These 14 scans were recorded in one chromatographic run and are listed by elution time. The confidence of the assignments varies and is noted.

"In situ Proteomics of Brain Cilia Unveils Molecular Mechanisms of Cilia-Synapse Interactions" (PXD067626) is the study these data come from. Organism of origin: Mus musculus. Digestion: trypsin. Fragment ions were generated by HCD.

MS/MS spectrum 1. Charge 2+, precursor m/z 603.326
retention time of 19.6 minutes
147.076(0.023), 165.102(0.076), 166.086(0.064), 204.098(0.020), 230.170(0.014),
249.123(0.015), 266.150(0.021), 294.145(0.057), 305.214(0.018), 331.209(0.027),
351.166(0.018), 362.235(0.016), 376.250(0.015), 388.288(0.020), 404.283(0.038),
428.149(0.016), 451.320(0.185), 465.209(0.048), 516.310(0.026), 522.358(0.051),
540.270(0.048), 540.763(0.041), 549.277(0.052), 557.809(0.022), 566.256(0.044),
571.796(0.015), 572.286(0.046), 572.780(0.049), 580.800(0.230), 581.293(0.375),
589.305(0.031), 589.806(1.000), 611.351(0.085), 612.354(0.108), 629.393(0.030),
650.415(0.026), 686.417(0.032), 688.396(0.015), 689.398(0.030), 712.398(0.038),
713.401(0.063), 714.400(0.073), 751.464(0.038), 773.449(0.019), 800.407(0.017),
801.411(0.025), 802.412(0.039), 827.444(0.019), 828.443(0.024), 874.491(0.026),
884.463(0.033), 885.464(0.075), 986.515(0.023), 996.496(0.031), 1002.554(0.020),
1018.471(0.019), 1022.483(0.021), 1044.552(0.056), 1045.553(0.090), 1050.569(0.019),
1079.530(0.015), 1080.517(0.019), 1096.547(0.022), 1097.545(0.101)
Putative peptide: (tmtpro)-GPGLGSTQGQ (prob. 0.90)
Modified residues: a TMTpro tag on the N-terminus; Residues whose order the peaks leave open: P2-G3
Ions assigned: 147.076 y1; 204.098 y2; 362.235 b1; 516.310 b3; 629.393 b4; 686.417 b5; 773.449 b6; 874.491 b7; 1002.554 b8; 305.214 cleaved tag

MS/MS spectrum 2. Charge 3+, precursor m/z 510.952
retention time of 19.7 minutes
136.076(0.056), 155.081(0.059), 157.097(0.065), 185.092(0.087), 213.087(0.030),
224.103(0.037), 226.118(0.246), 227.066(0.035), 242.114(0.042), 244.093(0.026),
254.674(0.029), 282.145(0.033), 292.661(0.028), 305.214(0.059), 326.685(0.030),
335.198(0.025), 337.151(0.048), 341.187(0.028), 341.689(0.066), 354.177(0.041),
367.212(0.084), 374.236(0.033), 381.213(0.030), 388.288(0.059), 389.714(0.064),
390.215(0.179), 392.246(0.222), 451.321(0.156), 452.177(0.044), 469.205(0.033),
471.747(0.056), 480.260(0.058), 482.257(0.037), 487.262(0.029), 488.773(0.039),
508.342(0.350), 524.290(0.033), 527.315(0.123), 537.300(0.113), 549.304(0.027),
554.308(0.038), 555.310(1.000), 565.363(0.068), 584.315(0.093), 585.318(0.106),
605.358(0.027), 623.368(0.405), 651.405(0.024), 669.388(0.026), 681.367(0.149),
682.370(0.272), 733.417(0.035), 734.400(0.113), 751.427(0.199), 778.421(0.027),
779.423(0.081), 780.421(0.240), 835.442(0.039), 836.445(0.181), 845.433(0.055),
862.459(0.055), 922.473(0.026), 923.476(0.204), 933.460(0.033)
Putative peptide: (tmtpro)-SYPQQDGK(tmtpro) (prob. 0.99)
Modified residues: a TMTpro tag on the N-terminus and a TMTpro tag on K8; Residues whose order the peaks leave open: P3-Q4
Ions assigned: 451.321 y1; 508.342 y2; 254.674 y2^2; 623.368 y3; 751.427 y4; 488.773 y6^2; 392.246 b1; 555.310 b2; 780.421 b4; 605.358 y3-H2O; 733.417 y4-H2O; 734.400 y4-NH3; 367.212 y4-H2O^2; 862.459 y5-NH3; 480.260 y6-NH3^2; 537.300 b2-H2O; 527.315 a2; 226.118 int PQ; 244.093 int QD; 354.177 int PQQ; 469.205 int PQQD; 136.076 imm Y; 305.214 cleaved tag

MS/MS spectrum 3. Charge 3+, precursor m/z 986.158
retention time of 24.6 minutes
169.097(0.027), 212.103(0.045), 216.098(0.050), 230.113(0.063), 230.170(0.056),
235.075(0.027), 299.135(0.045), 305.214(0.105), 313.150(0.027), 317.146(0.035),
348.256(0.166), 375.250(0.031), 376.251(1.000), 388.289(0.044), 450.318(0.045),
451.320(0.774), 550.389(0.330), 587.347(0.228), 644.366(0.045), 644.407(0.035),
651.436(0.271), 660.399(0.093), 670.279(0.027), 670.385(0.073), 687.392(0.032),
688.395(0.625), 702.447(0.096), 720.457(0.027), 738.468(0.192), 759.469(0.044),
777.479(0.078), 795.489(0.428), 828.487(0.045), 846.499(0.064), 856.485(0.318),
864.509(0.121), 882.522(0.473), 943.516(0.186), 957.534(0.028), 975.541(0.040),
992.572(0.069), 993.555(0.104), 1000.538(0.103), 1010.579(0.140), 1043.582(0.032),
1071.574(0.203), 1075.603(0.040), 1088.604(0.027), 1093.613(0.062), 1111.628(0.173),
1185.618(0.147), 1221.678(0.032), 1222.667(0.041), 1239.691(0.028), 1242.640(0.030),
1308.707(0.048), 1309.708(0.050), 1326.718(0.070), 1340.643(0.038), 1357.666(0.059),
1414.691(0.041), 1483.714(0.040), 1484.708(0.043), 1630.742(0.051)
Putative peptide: (tmtpro)-APNTPASGANGDGS(-h2o)M(ox)SQTQSGSTVK(tmtpro) (prob. 0.80); (tmtpro)-APNTPASGANGDGSM(ox)S(-h2o)QTQSGSTVK(tmtpro) (prob. 0.10)
The site of the modification is ambiguous.
Ions assigned (top candidate): 451.320 y1; 550.389 y2; 651.436 y3; 738.468 y4; 795.489 y5; 882.522 y6; 1010.579 y7; 1111.628 y8; 1239.691 y9; 1326.718 y10; 376.251 b1; 587.347 b3; 688.395 b4; 856.485 b6; 943.516 b7; 1000.538 b8; 1071.574 b9; 1185.618 b10; 1242.640 b11; 1357.666 b12; 1414.691 b13; 1483.714 b14; 1630.742 b15; 720.457 y4-H2O; 777.479 y5-H2O; 864.509 y6-H2O; 992.572 y7-H2O; 993.555 y7-NH3; 1093.613 y8-H2O; 1221.678 y9-H2O; 1222.667 y9-NH3; 1308.707 y10-H2O; 670.385 b4-H2O; 1340.643 b12-NH3; 348.256 a1; 660.399 a4; 828.487 a6; 1043.582 a9; 169.097 int PA; 212.103 int PN; 216.098 int NT; 230.113 int QT; 235.075 int M(ox)S; 299.135 int SQT-H2O; 313.150 int PNT; 317.146 int SQT; 305.214 cleaved tag; 1309.708 y10-H2O isotope; 1484.708 b14 isotope

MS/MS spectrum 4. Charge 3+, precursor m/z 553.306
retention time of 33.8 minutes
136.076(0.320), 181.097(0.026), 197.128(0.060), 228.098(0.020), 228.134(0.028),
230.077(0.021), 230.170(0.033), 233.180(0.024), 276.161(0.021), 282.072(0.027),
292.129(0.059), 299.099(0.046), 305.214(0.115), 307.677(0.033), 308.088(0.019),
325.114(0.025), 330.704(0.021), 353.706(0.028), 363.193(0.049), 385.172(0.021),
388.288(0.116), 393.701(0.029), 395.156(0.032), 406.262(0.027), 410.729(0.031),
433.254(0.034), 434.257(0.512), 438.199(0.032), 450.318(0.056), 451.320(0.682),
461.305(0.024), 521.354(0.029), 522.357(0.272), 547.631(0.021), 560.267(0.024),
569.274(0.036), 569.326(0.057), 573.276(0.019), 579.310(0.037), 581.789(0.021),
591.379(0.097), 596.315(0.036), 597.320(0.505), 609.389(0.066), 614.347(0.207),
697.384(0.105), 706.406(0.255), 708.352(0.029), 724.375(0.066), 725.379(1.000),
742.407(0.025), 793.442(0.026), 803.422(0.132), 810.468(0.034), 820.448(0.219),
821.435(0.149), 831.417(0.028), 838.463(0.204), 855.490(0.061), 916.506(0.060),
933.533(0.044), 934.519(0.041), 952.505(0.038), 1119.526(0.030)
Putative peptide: (tmtpro)-EYQLND(-h2o)SAK(tmtpro) (prob. 0.75); (tmtpro)-EYQLNDS(-h2o)AK(tmtpro) (prob. 0.15)
The site of the modification is ambiguous.
Ions assigned (top candidate): 451.320 y1; 522.357 y2; 609.389 y3; 706.406 y4; 353.706 y4^2; 820.448 y5; 410.729 y5^2; 933.533 y6; 434.257 b1; 597.320 b2; 725.379 b3; 838.463 b4; 952.505 b5; 591.379 y3-H2O; 803.422 y5-NH3; 916.506 y6-NH3; 579.310 b2-H2O; 708.352 b3-NH3; 821.435 b4-NH3; 1119.526 b7-NH3; 406.262 a1; 569.326 a2; 697.384 a3; 810.468 a4; 547.631 parent-NH3^3; 228.134 int LN; 292.129 int YQ; 299.099 int ND(-h2o)S; 136.076 imm Y; 305.214 cleaved tag

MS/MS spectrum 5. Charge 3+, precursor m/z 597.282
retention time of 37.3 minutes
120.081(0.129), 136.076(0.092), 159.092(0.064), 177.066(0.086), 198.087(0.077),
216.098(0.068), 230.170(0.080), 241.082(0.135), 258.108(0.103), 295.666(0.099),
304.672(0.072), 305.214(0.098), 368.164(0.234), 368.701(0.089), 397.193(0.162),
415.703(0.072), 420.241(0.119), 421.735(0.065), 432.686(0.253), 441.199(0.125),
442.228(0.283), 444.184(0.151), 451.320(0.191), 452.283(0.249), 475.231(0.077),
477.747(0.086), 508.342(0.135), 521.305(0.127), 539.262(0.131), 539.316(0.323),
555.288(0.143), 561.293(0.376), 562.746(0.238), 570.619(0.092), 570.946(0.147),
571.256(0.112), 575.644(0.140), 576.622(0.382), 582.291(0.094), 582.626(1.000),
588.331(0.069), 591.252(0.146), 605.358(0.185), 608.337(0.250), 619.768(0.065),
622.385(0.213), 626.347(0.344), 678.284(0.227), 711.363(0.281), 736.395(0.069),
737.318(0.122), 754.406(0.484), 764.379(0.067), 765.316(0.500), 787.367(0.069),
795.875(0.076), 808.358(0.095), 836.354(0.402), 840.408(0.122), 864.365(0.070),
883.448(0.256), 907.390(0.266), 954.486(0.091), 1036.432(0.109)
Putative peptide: (tmtpro)-FSSQEAASSFGD(-h2o)DR (prob. 0.45); (tmtpro)-FSSQEAASSFGDD(-h2o)R (prob. 0.40)
The site of the modification is ambiguous.
Ions assigned (top candidate): 444.184 y4; 591.252 y5; 678.284 y6; 765.316 y7; 836.354 y8; 907.390 y9; 1036.432 y10; 452.283 b1; 539.316 b2; 626.347 b3; 754.406 b4; 883.448 b5; 954.486 b6; 521.305 b2-H2O; 608.337 b3-H2O; 736.395 b4-H2O; 120.081 imm F; 305.214 cleaved tag

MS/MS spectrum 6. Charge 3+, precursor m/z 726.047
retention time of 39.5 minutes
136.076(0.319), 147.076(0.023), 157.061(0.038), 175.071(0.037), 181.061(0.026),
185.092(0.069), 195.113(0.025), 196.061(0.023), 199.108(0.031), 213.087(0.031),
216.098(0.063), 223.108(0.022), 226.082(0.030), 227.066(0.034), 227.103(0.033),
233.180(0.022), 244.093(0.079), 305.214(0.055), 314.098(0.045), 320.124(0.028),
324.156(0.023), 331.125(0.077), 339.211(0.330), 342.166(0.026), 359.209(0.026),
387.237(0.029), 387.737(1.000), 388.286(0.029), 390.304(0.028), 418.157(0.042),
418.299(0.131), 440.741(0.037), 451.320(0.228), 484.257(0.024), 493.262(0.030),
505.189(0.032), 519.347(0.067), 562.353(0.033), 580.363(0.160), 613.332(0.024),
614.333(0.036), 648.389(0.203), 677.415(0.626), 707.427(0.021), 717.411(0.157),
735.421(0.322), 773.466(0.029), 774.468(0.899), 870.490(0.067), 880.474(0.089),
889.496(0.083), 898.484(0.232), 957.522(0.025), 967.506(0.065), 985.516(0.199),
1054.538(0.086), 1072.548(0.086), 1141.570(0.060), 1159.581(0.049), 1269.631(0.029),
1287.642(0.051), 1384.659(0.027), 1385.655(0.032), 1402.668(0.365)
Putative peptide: (tmtpro)-LTESYSSSQDPPEK(tmtpro) (prob. 0.99)
Modified residues: a TMTpro tag on the N-terminus and a TMTpro tag on K14; Residues whose order the peaks leave open: none
Ions assigned: 451.320 y1; 580.363 y2; 677.415 y3; 339.211 y3^2; 774.468 y4; 387.737 y4^2; 889.496 y5; 418.299 b1; 519.347 b2; 648.389 b3; 735.421 b4; 898.484 b5; 985.516 b6; 1072.548 b7; 1159.581 b8; 1287.642 b9; 1402.668 b10; 562.353 y2-H2O; 717.411 b4-H2O; 880.474 b5-H2O; 967.506 b6-H2O; 1054.538 b7-H2O; 1141.570 b8-H2O; 1269.631 b9-H2O; 1384.659 b10-H2O; 390.304 a1; 707.427 a4; 870.490 a5; 957.522 a6; 147.076 int SS-CO; 157.061 int SS-H2O; 175.071 int SS; 185.092 int DP-CO; 195.113 int PP; 199.108 int PE-CO; 213.087 int DP; 216.098 int SQ; 227.103 int PE; 244.093 int QD; 324.156 int PPE; 331.125 int SQD; 418.157 int SSQD; 136.076 imm Y; 305.214 cleaved tag; 1385.655 b10-H2O isotope

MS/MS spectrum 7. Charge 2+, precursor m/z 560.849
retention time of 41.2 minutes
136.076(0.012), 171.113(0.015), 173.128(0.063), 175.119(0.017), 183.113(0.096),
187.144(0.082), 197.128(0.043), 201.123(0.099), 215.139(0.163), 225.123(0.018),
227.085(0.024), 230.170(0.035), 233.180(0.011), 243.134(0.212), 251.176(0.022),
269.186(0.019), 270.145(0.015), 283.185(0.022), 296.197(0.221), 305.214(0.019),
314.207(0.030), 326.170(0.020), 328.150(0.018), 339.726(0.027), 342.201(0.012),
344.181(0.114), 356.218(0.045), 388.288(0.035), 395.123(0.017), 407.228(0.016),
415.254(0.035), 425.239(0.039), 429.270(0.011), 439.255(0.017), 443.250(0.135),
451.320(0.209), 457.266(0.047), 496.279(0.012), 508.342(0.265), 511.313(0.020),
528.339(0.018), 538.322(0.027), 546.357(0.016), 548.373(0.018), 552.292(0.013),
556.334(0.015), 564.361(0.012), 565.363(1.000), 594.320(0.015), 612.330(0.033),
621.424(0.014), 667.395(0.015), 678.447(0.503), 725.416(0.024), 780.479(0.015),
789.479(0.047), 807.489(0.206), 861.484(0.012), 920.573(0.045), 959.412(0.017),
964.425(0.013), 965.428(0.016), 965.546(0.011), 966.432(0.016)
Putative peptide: VTLELGGK(tmtpro) (prob. 0.99)
Modified residues: a TMTpro tag on K8; Residues whose order the peaks leave open: none
Ions assigned: 451.320 y1; 508.342 y2; 565.363 y3; 678.447 y4; 339.726 y4^2; 807.489 y5; 920.573 y6; 511.313 y7^2; 201.123 b2; 314.207 b3; 443.250 b4; 556.334 b5; 789.479 y5-H2O; 183.113 b2-H2O; 296.197 b3-H2O; 425.239 b4-H2O; 538.322 b5-H2O; 173.128 a2; 415.254 a4; 528.339 a5; 171.113 int LG; 187.144 int TL-CO; 197.128 int TL-H2O; 215.139 int TL; 225.123 int LE-H2O; 243.134 int LE; 326.170 int TLE-H2O; 344.181 int TLE; 356.218 int LEL; 457.266 int TLEL; 305.214 cleaved tag

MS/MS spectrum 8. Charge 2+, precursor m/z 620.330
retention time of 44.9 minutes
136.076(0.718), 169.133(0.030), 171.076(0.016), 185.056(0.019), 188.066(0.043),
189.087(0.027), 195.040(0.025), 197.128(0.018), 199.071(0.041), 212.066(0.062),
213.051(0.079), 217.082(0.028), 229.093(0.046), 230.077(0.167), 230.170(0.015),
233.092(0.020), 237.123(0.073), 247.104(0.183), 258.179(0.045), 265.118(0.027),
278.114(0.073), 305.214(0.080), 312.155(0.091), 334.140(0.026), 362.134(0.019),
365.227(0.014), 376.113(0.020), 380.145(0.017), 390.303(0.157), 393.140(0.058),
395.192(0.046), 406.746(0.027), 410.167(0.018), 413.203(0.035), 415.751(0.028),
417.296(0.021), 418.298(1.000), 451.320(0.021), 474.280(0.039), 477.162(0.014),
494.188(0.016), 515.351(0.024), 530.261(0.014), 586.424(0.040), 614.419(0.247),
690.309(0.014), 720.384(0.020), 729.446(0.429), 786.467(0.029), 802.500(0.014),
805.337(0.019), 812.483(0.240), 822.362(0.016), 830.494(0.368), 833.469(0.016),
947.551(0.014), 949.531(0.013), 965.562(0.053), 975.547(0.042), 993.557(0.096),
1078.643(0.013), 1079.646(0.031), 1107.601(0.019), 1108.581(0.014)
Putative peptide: (tmtpro)-IPVDTYNN (prob. 0.99)
Modified residues: a TMTpro tag on the N-terminus; Residues whose order the peaks leave open: none
Ions assigned: 247.104 y2; 410.167 y3; 822.362 y7; 418.298 b1; 515.351 b2; 614.419 b3; 729.446 b4; 830.494 b5; 993.557 b6; 1107.601 b7; 229.093 y2-H2O; 230.077 y2-NH3; 393.140 y3-NH3; 494.188 y4-NH3; 805.337 y7-NH3; 812.483 b5-H2O; 975.547 b6-H2O; 390.303 a1; 586.424 a3; 802.500 a5; 965.562 a6; 169.133 int PV-CO; 189.087 int DT-CO; 197.128 int PV; 199.071 int DT-H2O; 217.082 int DT; 237.123 int TY-CO; 265.118 int TY; 278.114 int YN; 312.155 int PVD; 362.134 int DTY-H2O; 380.145 int DTY; 413.203 int PVDT; 690.309 int PVDTYN; 136.076 imm Y; 305.214 cleaved tag

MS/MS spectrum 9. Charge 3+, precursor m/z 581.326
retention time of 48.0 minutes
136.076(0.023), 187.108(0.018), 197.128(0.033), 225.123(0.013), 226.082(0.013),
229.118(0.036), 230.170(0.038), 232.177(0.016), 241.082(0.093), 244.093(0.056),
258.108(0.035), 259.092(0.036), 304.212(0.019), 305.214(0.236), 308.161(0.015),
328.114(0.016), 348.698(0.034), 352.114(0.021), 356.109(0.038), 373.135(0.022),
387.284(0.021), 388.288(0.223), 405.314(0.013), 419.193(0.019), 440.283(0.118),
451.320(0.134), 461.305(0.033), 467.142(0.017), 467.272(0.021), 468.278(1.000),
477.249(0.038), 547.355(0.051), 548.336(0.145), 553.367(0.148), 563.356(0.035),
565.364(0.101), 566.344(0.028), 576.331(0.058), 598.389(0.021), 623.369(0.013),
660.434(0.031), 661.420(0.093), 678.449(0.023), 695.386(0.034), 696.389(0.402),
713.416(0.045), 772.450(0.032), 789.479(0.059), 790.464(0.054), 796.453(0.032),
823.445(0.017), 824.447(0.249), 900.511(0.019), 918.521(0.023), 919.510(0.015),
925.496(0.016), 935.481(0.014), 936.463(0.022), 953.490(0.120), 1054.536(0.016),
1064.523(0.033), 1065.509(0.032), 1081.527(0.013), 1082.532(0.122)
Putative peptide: (tmtpro)-YIDQEE(-h2o)LNK(tmtpro) (prob. 0.90)
Modified residues: a TMTpro tag on the N-terminus, dehydration on E6 and a TMTpro tag on K9; Residues whose order the peaks leave open: I2-D3
Ions assigned: 451.320 y1; 565.364 y2; 678.449 y3; 789.479 y4; 918.521 y5; 468.278 b1; 696.389 b3; 824.447 b4; 953.490 b5; 1064.523 b6; 547.355 y2-H2O; 548.336 y2-NH3; 660.434 y3-H2O; 661.420 y3-NH3; 772.450 y4-NH3; 900.511 y5-H2O; 563.356 b2-H2O; 935.481 b5-H2O; 936.463 b5-NH3; 440.283 a1; 553.367 a2; 796.453 a4; 925.496 a5; 197.128 int E(-h2o)L-CO; 225.123 int E(-h2o)L; 229.118 int ID; 241.082 int EE(-h2o); 244.093 int DQ; 258.108 int QE; 373.135 int DQE; 136.076 imm Y; 305.214 cleaved tag

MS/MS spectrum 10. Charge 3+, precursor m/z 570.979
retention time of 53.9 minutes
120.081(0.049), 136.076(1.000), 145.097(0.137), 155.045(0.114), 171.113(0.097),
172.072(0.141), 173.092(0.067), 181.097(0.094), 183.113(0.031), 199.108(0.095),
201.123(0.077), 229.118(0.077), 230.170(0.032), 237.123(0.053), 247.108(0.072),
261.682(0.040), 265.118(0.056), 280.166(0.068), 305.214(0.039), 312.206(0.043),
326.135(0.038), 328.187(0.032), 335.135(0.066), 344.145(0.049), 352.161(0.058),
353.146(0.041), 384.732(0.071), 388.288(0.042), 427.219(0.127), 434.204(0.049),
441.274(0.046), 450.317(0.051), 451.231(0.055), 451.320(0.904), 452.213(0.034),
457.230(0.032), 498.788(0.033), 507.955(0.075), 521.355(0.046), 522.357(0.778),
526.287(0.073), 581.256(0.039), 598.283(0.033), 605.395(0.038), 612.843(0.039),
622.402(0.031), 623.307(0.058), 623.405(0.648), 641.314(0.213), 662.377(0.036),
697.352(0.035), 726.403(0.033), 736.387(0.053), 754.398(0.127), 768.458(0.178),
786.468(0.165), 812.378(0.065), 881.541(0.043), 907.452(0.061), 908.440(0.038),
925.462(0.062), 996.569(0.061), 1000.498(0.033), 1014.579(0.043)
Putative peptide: GNPTVEVDLYTAK(tmtpro) (prob. 0.99)
Modified residues: a TMTpro tag on K13; Residues whose order the peaks leave open: G1-N2, P3-E6
Ions assigned: 451.320 y1; 522.357 y2; 261.682 y2^2; 623.405 y3; 312.206 y3^2; 786.468 y4; 1014.579 y6; 172.072 b2; 598.283 b6; 697.352 b7; 812.378 b8; 925.462 b9; 605.395 y3-H2O; 768.458 y4-H2O; 384.732 y4-H2O^2; 881.541 y5-H2O; 441.274 y5-H2O^2; 996.569 y6-H2O; 498.788 y6-H2O^2; 612.843 y8-H2O^2; 662.377 y9-H2O^2; 155.045 b2-NH3; 352.161 b4-H2O; 353.146 b4-NH3; 451.231 b5-H2O; 452.213 b5-NH3; 581.256 b6-NH3; 907.452 b9-H2O; 908.440 b9-NH3; 145.097 int TA-CO; 171.113 int PT-CO; 173.092 int TA; 181.097 int PT-H2O; 183.113 int TV-H2O; 199.108 int PT; 201.123 int TV; 229.118 int VE; 237.123 int YT-CO; 247.108 int YT-H2O; 265.118 int YT; 326.135 int EVD-H2O; 328.187 int VEV; 344.145 int EVD; 427.219 int PTVE; 457.230 int EVDL; 526.287 int PTVEV; 641.314 int PTVEVD; 136.076 imm Y; 305.214 cleaved tag

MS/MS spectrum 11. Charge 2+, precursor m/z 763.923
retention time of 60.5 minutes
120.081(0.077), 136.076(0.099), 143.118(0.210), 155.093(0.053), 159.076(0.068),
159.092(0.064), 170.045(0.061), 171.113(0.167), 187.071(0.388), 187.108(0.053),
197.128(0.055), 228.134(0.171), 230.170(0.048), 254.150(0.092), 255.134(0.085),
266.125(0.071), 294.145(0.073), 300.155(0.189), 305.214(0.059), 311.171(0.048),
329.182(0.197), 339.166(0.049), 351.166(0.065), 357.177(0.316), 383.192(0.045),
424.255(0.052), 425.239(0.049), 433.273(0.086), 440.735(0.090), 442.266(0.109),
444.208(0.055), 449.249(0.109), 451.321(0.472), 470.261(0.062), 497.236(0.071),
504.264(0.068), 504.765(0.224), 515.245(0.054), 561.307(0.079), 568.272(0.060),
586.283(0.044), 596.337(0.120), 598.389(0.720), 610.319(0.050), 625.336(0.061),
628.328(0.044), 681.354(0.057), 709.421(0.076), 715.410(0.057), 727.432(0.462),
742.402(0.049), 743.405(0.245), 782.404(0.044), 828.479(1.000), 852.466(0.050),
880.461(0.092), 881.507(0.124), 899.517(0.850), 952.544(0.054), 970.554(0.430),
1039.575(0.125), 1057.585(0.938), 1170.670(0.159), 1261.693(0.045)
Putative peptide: GLGEISAATEFK(tmtpro) (prob. 0.99)
Modified residues: a TMTpro tag on K12; Residues whose order the peaks leave open: G1-L2
Ions assigned: 451.321 y1; 598.389 y2; 727.432 y3; 828.479 y4; 899.517 y5; 970.554 y6; 1057.585 y7; 1170.670 y8; 171.113 b2; 228.134 b3; 357.177 b4; 470.261 b5; 628.328 b7; 709.421 y3-H2O; 881.507 y5-H2O; 952.544 y6-H2O; 1039.575 y7-H2O; 339.166 b4-H2O; 610.319 b7-H2O; 681.354 b8-H2O; 782.404 b9-H2O; 143.118 a2; 329.182 a4; 442.266 a5; 159.076 int SA; 187.071 int GE; 300.155 int LGE; 120.081 imm F; 305.214 cleaved tag

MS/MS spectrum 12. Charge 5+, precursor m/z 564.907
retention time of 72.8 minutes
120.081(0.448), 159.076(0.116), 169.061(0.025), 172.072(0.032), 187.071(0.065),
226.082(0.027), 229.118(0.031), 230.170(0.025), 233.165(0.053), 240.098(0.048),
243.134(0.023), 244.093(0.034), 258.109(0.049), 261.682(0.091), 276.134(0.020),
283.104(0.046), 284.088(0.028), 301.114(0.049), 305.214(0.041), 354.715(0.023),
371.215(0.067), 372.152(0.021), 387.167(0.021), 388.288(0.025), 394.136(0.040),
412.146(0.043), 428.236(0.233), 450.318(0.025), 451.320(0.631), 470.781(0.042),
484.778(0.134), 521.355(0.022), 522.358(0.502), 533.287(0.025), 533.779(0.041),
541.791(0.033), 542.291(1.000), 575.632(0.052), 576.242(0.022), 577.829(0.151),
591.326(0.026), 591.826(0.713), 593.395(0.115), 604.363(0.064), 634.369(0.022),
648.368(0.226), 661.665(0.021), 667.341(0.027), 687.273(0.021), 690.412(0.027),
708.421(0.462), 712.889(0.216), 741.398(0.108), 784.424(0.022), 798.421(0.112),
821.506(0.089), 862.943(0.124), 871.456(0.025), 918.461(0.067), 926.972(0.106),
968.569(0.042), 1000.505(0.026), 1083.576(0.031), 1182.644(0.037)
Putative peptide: (tmtpro)-LGEHNIDVLEGNEQFIN(deam)AAK(tmtpro) (prob. 0.99)
Modified residues: a TMTpro tag on the N-terminus, deamidation on N17 and a TMTpro tag on K20; Residues whose order the peaks leave open: L1-E3
Ions assigned: 451.320 y1; 522.358 y2; 261.682 y2^2; 593.395 y3; 708.421 y4; 354.715 y4^2; 821.506 y5; 968.569 y6; 604.363 b3; 371.215 b4^2; 428.236 b5^2; 484.778 b6^2; 1083.576 b7; 542.291 b7^2; 1182.644 b8; 591.826 b8^2; 648.368 b9^2; 712.889 b10^2; 741.398 b11^2; 798.421 b12^2; 862.943 b13^2; 926.972 b14^2; 1000.505 b15^2; 690.412 y4-H2O; 533.287 b7-H2O^2; 533.779 b7-NH3^2; 918.461 b14-NH3^2; 159.076 int GE-CO; 169.061 int GE-H2O; 172.072 int GN; 187.071 int GE; 226.082 int NE-H2O; 229.118 int ID; 240.098 int EQ-H2O; 243.134 int LE; 244.093 int NE; 258.109 int EQ; 276.134 int QF; 283.104 int EGN-H2O; 301.114 int EGN; 372.152 int NEQ; 120.081 imm F; 305.214 cleaved tag

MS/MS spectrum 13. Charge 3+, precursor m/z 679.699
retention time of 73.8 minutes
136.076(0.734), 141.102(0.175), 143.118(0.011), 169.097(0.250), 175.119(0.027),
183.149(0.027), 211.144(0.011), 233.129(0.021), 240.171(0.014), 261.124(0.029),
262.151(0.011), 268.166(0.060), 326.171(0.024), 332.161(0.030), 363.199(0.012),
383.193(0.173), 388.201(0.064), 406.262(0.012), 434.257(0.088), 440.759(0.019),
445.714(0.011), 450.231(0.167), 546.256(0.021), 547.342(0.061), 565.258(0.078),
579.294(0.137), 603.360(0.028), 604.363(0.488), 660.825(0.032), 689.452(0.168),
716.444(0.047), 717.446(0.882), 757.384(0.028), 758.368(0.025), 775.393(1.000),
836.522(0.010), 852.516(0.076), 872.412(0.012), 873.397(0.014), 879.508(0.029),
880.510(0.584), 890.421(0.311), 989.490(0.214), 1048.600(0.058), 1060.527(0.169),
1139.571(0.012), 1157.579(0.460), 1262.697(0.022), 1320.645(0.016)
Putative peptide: (tmtpro)-ELGIYPAVDPLDSTSR (prob. 0.99)
Modified residues: a TMTpro tag on the N-terminus; Residues whose order the peaks leave open: P10-L11
Ions assigned: 175.119 y1; 262.151 y2; 363.199 y3; 450.231 y4; 565.258 y5; 775.393 y7; 388.201 y7^2; 890.421 y8; 445.714 y8^2; 989.490 y9; 1060.527 y10; 1157.579 y11; 579.294 y11^2; 1320.645 y12; 660.825 y12^2; 434.257 b1; 547.342 b2; 604.363 b3; 717.446 b4; 880.510 b5; 1048.600 b7; 1262.697 b9; 757.384 y7-H2O; 758.368 y7-NH3; 872.412 y8-H2O; 873.397 y8-NH3; 1139.571 y11-H2O; 406.262 a1; 689.452 a4; 852.516 a5; 141.102 int PA-CO; 169.097 int PA; 183.149 int PL-CO; 211.144 int PL; 233.129 int YP-CO; 261.124 int YP; 268.166 int PAV; 326.171 int DPL; 332.161 int YPA; 383.193 int PAVD; 136.076 imm Y

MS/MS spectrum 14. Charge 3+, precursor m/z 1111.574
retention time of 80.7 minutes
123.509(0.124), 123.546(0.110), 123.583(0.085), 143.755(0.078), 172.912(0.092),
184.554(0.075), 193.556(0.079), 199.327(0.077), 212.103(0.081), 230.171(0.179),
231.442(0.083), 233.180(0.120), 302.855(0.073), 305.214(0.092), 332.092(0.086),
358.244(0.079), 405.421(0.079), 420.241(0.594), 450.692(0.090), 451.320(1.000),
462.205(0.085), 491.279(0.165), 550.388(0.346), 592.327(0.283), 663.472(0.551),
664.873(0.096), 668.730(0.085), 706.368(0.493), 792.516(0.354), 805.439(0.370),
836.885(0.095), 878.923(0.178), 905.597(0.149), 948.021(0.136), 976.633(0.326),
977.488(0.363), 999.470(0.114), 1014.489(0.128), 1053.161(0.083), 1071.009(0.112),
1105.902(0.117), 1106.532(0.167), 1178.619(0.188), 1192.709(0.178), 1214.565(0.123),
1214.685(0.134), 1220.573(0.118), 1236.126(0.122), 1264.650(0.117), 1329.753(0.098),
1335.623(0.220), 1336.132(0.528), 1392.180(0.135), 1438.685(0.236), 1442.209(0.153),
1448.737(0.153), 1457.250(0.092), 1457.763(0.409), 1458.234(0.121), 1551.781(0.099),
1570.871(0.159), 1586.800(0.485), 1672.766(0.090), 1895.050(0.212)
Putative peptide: (tmtpro)-DATNVGDEGGFAPNILENSEALELVK(tmtpro) and a sodium ion in place of a proton (+21.982 Da), position not fixed by the fragments (prob. 0.90)
Ions assigned: 451.320 y1; 550.388 y2; 663.472 y3; 792.516 y4; 905.597 y5; 976.633 y6; 1214.685 y8; 664.873 y9^2; 1457.763 y10; 1570.871 y11; 1895.050 y14; 948.021 y14^2; 1178.619 y19^2; 1236.126 y20^2; 1264.650 y21^2; 1457.250 y25^2; 420.241 b1; 491.279 b2; 592.327 b3; 706.368 b4; 805.439 b5; 977.488 b7; 1106.532 b8; 1220.573 b10; 1438.685 b12; 1448.737 y25-NH3^2; 1105.902 parent-NH3^3; 212.103 int PN; 305.214 cleaved tag